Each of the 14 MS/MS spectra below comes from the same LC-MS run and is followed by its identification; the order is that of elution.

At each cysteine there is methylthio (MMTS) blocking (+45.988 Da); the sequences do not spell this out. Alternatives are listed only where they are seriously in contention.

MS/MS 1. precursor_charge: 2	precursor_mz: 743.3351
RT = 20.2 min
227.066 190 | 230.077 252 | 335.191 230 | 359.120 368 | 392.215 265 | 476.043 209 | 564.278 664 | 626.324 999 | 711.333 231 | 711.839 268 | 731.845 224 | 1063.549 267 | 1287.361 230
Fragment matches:
  335.191 y3 +TSK
  392.215 y4 +G
  626.324 y6 +PH
  564.278 y10++
  359.120 b3 +(ac)-SDN
  1063.549 y10-CH4SO
  227.066 b2-H2O
  711.333 p-CH4SO++
  230.077 int. DN
  711.839 p-CH4SO++ isotope
What it could be:
* (ac)-SDNPEM(ox)KPHGTSK - 90%
Elemental formula: C60H96N18O24S
Error: -0.6 ppm
Bond coverage: 4 of 12
Protein match: Phosphatidate cytidylyltransferase (CDS1, P38221)
Protein positions: 2-14
Protein's organism: Saccharomyces cerevisiae

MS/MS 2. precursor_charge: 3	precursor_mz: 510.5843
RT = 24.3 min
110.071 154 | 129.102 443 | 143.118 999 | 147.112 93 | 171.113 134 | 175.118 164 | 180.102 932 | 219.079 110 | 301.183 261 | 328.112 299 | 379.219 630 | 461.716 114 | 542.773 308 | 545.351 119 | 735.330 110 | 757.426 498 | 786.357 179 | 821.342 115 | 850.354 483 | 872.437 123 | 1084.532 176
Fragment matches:
  175.118 y1 +R
  545.351 y4 +NKK
  757.426 y6 +PD
  379.219 y6++
  1084.532 y9 +PDD
  542.773 y9++
  328.112 int. PDD
What it could be:
* LM(ox)ANPDDPDNKKR - 90%
Elemental formula: C62H104N20O23S
Error: +0.4 ppm
Bond coverage: 4 of 12
Protein match: DNA damage-inducible protein 1 (DDI1, P40087)
Protein positions: 161-173
Protein's organism: Saccharomyces cerevisiae

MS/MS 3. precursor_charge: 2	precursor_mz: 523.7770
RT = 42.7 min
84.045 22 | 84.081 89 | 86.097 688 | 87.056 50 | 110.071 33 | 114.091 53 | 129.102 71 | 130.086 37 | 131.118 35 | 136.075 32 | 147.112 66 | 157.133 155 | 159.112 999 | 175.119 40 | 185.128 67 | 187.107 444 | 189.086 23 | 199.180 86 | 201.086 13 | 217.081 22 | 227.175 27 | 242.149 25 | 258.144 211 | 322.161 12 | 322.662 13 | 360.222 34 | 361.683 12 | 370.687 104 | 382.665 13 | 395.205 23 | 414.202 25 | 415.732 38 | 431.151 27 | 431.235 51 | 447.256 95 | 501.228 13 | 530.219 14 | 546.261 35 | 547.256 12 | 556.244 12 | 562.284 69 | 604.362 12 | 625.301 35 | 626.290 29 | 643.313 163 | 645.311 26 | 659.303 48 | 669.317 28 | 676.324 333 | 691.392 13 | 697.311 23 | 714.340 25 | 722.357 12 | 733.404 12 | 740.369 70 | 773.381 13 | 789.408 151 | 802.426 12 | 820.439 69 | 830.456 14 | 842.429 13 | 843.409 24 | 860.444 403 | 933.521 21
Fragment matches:
  147.112 y1 +K
  360.222 y3 +NV
  447.256 y4 +S
  562.284 y5 +D
  676.324 y6 +N
  789.408 y7 +L
  395.205 y7++
  860.444 y8 +A
  187.107 b2 +SV
  258.144 b3 +A
  129.102 y1-H2O
  130.086 y1-NH3
  659.303 y6-NH3
  842.429 y8-H2O
  669.317 b7-H2O
  159.112 a2
  157.133 int. AL-CO
  185.128 int. AL
  431.151 int. NDSN
  84.081 Imm-K-NH3
  86.097 Imm-L/I
  87.056 Imm-N
What it could be:
* SVALNDSNVK - 99%
Elemental formula: C43H75N13O17
Error: -0.9 ppm
Bond coverage: 7 of 9
Protein match: Exosome complex component RRP42 (RRP42, Q12277)
Protein positions: 228-237
Protein's organism: Saccharomyces cerevisiae

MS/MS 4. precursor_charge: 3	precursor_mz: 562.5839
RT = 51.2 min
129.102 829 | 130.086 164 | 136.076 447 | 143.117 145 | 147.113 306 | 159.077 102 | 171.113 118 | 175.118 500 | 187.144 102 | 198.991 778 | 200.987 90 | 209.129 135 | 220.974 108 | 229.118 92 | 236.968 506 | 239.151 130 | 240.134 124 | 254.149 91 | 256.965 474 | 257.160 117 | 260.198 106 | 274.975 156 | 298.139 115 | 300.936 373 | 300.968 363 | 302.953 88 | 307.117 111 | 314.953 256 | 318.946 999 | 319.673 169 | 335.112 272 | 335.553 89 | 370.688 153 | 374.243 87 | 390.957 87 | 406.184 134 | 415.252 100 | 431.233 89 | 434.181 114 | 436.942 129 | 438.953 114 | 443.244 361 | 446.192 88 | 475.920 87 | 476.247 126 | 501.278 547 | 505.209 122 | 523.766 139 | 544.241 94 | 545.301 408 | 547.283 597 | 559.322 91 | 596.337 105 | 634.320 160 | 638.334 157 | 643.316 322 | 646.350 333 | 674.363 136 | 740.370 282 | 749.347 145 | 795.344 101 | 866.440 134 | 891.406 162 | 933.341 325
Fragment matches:
  175.118 y1 +R
  476.247 y4 +TAE
  547.283 y5 +A
  646.350 y6 +V
  795.344 y7 +C
  505.209 b4
  891.406 b8
What it could be:
* ETHHISGECVATAER - 90%
Elemental formula: C67H108N22O25S2
Error: +0.1 ppm
Bond coverage: 6 of 14
Protein match: Argininosuccinate lyase (ARG4, P04076)
Protein positions: 388-402
Protein's organism: Saccharomyces cerevisiae

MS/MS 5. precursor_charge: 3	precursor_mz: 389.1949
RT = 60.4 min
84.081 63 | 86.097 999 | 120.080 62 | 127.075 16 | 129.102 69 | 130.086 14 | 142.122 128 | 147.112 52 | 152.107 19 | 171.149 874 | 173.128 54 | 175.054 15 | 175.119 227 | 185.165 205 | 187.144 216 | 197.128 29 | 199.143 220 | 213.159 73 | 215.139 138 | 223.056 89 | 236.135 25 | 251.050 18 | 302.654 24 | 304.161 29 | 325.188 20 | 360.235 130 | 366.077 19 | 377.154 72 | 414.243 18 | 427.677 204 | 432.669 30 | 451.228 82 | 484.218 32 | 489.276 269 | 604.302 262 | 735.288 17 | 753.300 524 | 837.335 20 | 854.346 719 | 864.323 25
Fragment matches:
  175.119 y1 +R
  360.235 y3 +GK
  489.276 y4 +E
  604.302 y5 +D
  302.654 y5++
  753.300 y6 +C
  377.154 y6++
  854.346 y7 +T
  427.677 y7++
  484.218 y8++ +I
  199.143 b2 +VV
  236.135 y4-H2O++
  735.288 y6-H2O
  171.149 a2
  185.165 int. VI-CO
  187.144 int. IT-CO
  197.128 int. IT-H2O
  213.159 int. VI
  215.139 int. IT
  223.056 int. TC-CO
  251.050 int. TC
  366.077 int. TCD
  84.081 Imm-K-NH3
  86.097 Imm-L/I
What it could be:
* VVITCDEGKR - 99%
Elemental formula: C47H84N14O16S2
Error: -0.2 ppm
Bond coverage: 7 of 9
Protein match: Acetyl-coenzyme A synthetase 2 (ACS2, P52910)
Protein positions: 197-206
Protein's organism: Saccharomyces cerevisiae

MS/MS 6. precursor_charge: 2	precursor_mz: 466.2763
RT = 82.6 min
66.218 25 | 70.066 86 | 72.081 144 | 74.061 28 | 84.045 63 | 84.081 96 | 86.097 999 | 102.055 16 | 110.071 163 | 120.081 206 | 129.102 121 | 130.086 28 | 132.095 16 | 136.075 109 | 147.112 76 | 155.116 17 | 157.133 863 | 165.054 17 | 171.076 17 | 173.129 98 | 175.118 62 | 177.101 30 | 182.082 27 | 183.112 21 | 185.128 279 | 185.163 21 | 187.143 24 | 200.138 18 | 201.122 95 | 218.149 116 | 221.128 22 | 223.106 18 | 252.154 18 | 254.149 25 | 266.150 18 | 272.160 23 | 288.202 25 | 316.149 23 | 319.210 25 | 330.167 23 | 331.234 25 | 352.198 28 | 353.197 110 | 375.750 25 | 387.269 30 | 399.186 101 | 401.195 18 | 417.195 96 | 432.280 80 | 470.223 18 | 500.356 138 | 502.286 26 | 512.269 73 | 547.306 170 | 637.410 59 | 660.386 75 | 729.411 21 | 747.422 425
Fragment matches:
  147.112 y1 +K
  218.149 y2 +A
  331.234 y3 +I
  432.280 y4 +T
  547.306 y5 +D
  660.386 y6 +I
  747.422 y7 +S
  185.128 b2 +AL
  272.160 b3 +S
  129.102 y1-H2O
  130.086 y1-NH3
  200.138 y2-H2O
  201.122 y2-NH3
  729.411 y7-H2O
  254.149 b3-H2O
  157.133 a2
  316.149 int. SID
  330.167 int. IDT
  417.195 int. SIDT
  74.061 Imm-T
  84.081 Imm-K-NH3
  86.097 Imm-L/I
What it could be:
* ALSIDTIAK - 99%
Elemental formula: C41H74N10O14
Error: -0.6 ppm
Bond coverage: 7 of 8
Protein match: THO complex subunit 2 (THO2, P53552)
Protein positions: 645-653
Protein's organism: Saccharomyces cerevisiae

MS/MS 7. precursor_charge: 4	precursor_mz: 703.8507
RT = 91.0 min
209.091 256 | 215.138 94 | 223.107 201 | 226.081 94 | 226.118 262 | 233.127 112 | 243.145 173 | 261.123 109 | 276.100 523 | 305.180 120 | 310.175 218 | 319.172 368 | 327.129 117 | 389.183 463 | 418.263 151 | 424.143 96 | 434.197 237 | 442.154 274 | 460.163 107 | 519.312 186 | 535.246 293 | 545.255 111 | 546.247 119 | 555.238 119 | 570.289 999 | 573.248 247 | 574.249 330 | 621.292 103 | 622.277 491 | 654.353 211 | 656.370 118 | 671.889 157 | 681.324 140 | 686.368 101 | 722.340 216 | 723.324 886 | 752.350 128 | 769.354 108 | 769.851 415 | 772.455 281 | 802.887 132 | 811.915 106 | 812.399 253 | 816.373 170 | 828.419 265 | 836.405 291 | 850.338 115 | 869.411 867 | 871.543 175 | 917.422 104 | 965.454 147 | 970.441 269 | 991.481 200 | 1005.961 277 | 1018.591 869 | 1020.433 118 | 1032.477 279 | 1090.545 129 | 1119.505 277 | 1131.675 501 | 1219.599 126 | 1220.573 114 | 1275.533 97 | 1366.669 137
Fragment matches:
  310.175 y2 +YK
  812.399 y6
  869.411 y7 +G
  1032.477 y8 +Y
  1119.505 y9 +S
  243.145 b2 +NK
  570.289 b5 +PTE
  654.353 b12++
  811.915 b15++ +ISD
  681.324 y5-NH3
  226.118 b2-NH3
  327.129 int. PDN
  389.183 int. QPY
What it could be:
* NKPTEPDNKLVAISDASYGNQPYYK - 90%
Elemental formula: C125H190N32O42
Error: +0.8 ppm
Bond coverage: 9 of 24

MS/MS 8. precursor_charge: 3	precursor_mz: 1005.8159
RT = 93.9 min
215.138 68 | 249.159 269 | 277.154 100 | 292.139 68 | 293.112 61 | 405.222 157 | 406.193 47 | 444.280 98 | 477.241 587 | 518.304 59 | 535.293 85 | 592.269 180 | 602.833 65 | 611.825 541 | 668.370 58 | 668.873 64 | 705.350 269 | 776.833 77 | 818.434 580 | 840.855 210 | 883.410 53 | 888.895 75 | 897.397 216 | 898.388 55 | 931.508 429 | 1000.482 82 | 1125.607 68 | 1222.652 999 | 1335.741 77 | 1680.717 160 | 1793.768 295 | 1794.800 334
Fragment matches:
  477.241 y5
  592.269 y6 +D
  705.350 y7 +L
  818.434 y8 +L
  931.508 y9 +L
  1125.607 y11 +GH
  1222.652 y12 +P
  611.825 y12++
  1335.741 y13 +L
  668.370 y13++
  215.138 b2 +LT
  1680.717 b15
  840.855 b15++
  1793.768 b16 +L
  897.397 b16++
  602.833 y12-H2O++
  888.895 b16-NH3++
  292.139 int. PGH
  405.222 int. LPGH
  518.304 int. PGHLL
  668.873 y13++ isotope
What it could be:
* LTESTVNHTNHSDDELPGHLLLDSGASR - 90%
Elemental formula: C125H199N39O48
Error: -2.4 ppm
Bond coverage: 9 of 27

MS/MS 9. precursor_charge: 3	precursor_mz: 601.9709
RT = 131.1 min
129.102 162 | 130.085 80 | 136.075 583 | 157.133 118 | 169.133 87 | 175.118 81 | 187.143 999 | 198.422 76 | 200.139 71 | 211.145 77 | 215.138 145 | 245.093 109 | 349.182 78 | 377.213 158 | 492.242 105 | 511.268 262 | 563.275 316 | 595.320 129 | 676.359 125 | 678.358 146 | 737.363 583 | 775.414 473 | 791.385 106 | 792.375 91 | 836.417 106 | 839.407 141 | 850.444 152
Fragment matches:
  175.118 y1 +R
  377.213 y3 +TT
  492.242 y4 +D
  563.275 y5 +A
  676.359 y6 +I
  791.385 y7 +D
  511.268 b4
  737.363 b6 +PE
  850.444 b7 +L
  211.145 int. LP
  136.075 Imm-Y
What it could be:
* HIM(ox)LPELYDIADTTR - 99%
Elemental formula: C79H126N20O26S
Error: +2.0 ppm
Bond coverage: 9 of 14
Protein match: U3 small nucleolar RNA-associated protein 20 (UTP20, P35194)
Protein positions: 2010-2024
Protein's organism: Saccharomyces cerevisiae

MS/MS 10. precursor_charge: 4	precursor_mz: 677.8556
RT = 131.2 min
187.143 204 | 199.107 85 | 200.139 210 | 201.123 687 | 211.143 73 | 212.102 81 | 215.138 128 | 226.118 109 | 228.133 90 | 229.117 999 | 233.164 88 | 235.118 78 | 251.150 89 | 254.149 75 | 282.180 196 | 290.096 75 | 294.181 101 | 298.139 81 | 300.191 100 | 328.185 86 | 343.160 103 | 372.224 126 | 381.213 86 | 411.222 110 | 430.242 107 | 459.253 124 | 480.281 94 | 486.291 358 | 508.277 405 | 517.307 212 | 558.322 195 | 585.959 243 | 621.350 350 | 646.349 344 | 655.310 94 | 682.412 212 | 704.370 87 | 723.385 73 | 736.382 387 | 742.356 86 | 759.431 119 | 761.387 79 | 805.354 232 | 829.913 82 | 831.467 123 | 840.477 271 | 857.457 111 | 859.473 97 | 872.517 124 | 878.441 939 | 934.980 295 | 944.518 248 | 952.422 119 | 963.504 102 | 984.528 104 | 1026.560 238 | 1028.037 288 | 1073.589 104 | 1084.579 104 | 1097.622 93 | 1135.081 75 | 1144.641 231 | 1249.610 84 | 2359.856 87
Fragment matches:
  411.222 y3 +YTK
  508.277 y4 +P
  761.387 y12++
  829.913 y13++ +H
  878.441 y14++ +P
  585.959 y14+++
  934.980 y15++ +L
  984.528 y16++ +V
  1028.037 y17++ +S
  1084.579 y18++ +L
  723.385 y18+++
  1135.081 y19++ +T
  229.117 b2 +LD
  343.160 b3 +N
  963.504 b17-H2O++
  201.123 a2
  282.180 int. LSV-H2O
  300.191 int. LSV
What it could be:
* LDNPTLSVLPHDFLRPQQEPYTK - 99%
Elemental formula: C123H190N32O37
Error: -1.4 ppm
Bond coverage: 12 of 22
Protein match: L-2-aminoadipate reductase (LYS2, P07702)
Protein positions: 11-33
Protein's organism: Saccharomyces cerevisiae

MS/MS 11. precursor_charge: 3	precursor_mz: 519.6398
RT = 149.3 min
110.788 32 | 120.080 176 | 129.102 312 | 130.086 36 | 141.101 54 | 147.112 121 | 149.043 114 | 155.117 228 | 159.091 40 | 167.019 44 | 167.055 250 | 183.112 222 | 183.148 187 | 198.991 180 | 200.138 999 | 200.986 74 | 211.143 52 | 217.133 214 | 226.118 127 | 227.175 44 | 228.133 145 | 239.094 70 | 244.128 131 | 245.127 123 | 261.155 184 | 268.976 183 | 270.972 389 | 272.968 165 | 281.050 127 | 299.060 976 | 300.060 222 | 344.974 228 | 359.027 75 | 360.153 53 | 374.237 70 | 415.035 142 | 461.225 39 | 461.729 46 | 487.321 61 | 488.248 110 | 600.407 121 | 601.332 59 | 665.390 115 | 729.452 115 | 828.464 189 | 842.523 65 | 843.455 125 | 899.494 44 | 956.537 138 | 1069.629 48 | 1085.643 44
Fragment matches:
  147.112 y1 +K
  261.155 y2 +N
  374.237 y3 +L
  487.321 y4 +L
  600.407 y5 +I
  729.452 y6 +E
  842.523 y7 +I
  1085.643 y9 +DK
  665.390 y11++ +PF
  228.133 b2 +NL
  828.464 b7
  129.102 y1-H2O
  130.086 y1-NH3
  244.128 y2-NH3
  200.138 a2
  360.153 int. PFD
  488.248 int. PFDK
  601.332 int. PFDKI
  120.080 Imm-F
What it could be:
* NLPFDKIEILLNK - 99%
Elemental formula: C73H121N17O20
Error: +0.1 ppm
Bond coverage: 9 of 12
Protein match: GDP-Man:Man(3)GlcNAc(2)-PP-Dol alpha-1,2-mannosyltransferase (ALG11, P53954)
Protein positions: 382-394
Protein's organism: Saccharomyces cerevisiae

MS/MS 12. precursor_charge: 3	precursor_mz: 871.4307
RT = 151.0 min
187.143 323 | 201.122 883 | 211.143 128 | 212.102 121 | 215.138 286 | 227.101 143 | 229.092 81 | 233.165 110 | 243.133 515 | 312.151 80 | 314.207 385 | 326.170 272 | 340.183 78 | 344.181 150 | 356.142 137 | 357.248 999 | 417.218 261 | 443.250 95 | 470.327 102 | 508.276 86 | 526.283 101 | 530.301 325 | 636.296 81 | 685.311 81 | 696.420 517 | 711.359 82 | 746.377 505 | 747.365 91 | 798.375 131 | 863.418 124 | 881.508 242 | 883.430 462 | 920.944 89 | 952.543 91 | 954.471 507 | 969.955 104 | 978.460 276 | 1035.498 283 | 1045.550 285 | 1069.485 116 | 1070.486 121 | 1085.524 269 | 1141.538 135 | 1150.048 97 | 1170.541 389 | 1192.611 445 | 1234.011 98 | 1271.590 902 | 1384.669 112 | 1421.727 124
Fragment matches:
  417.218 y3 +NQR
  530.301 y4 +I
  746.377 y6 +SE
  883.430 y7 +H
  954.471 y8 +A
  1069.485 y9 +D
  1170.541 y10 +T
  1271.590 y11 +T
  636.296 y11++
  1384.669 y12 +L
  863.418 y15++ +LNN
  920.944 y16++ +D
  978.460 y17++ +D
  1085.524 y19++ +TL
  1150.048 y20++ +E
  201.122 b2 +SI
  314.207 b3 +I
  443.250 b4 +E
  798.375 y14-NH3++
  969.955 y17-NH3++
  1141.538 y20-NH3++
  526.283 b5-H2O
  187.143 int. TL-CO
  215.138 int. TL
  229.092 int. NN
  243.133 int. IE
  326.170 int. IET-H2O
  344.181 int. IET
  1070.486 y9 isotope
What it could be:
* SIIETLDDLNNLTTDAHSEINQR - 99%
Elemental formula: C108H178N32O43
Error: -0.9 ppm
Bond coverage: 15 of 22
Protein match: Inner centromere protein SLI15 (SLI15, P38283)
Protein positions: 21-43
Protein's organism: Saccharomyces cerevisiae

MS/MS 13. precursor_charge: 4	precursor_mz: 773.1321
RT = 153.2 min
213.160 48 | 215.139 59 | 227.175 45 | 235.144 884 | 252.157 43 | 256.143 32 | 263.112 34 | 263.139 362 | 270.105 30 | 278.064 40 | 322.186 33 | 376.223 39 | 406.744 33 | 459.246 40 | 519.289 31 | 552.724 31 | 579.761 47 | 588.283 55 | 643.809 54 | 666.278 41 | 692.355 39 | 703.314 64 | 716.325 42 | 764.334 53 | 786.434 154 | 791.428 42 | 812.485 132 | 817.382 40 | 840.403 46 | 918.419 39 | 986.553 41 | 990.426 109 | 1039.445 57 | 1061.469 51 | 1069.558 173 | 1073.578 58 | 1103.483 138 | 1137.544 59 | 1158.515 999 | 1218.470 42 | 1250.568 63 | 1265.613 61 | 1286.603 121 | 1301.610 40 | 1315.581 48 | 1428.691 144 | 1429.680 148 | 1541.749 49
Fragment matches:
  322.186 y2 +FR
  459.246 y3 +H
  588.283 y4 +E
  703.314 y5 +D
  990.426 y8 +TAD
  1061.469 y9 +A
  1158.515 y10 +P
  579.761 y10++
  1286.603 y11 +K
  643.809 y11++
  263.139 b2 +YV
  376.223 b3 +I
  235.144 a2
  213.160 int. VI
  227.175 int. IL
What it could be:
* YVILNDVHVDIMDYIKPATADDEHFR - 90%
Elemental formula: C139H209N35O43S
Error: +0.9 ppm
Bond coverage: 10 of 25
Protein match: Coatomer subunit beta (SEC26, P41810)
Protein positions: 832-857
Protein's organism: Saccharomyces cerevisiae

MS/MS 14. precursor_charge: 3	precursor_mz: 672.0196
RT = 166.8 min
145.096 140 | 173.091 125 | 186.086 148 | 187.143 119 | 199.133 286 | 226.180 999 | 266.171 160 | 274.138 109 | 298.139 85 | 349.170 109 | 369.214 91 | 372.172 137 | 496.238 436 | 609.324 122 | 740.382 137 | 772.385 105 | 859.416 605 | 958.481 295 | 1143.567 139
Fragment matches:
  349.170 y3 +SDK
  496.238 y4 +F
  609.324 y5 +I
  772.385 y6 +Y
  859.416 y7 +S
  958.481 y8 +V
  1143.567 y10 +GQ
  173.091 b2 +TA
  274.138 b3 +T
  369.214 b4-H2O
  740.382 b7-H2O
  145.096 a2
  186.086 int. GQ
  372.172 int. LEE
What it could be:
* TATILEELGQVSYIFSDK - 99%
Elemental formula: C91H144N20O31
Error: +3.1 ppm
Bond coverage: 9 of 17
Protein match: Probable phospholipid-transporting ATPase DNF3 (DNF3, Q12674)
Protein positions: 550-567
Protein's organism: Saccharomyces cerevisiae

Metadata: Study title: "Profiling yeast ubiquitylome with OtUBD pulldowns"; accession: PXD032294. Organism: Saccharomyces cerevisiae. The sample: material: whole cell lysate, affinity pulldown eluate; medium: YPD; time: mid-exponential phase. Proteins were proteolysed with trypsin. Instrument | Q Exactive.